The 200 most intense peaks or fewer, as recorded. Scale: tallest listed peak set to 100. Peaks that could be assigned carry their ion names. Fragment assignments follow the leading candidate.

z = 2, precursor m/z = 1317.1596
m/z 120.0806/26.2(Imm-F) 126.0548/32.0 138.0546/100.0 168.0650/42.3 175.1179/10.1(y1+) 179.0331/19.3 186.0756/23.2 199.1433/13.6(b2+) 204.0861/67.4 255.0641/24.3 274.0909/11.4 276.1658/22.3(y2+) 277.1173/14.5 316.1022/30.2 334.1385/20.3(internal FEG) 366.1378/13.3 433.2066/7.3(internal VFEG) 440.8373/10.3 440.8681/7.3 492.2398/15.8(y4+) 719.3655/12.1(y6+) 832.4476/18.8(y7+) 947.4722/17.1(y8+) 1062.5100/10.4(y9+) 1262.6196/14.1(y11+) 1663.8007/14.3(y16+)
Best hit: VVFEGVGGPGASSGGLSIDDINLSETR, 90%
Formula: C112H181N31O42 | Calculated monoisotopic mass: 2632.2980 Da | Precursor error: +2.5 ppm | Share of listed intensity explained: 34% | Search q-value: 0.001 | From protein: Meprin A subunit beta (Mep1b, P28826) | Order taken from the database: F3-A11, S12-L16, S17-I18, N22-L23, S24-E25

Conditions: Sample: Rattus norvegicus. Recorded for this sample: method: nanoLC-MS/MS, data-dependent acquisition, label-free. Proteins were cut into peptides with trypsin.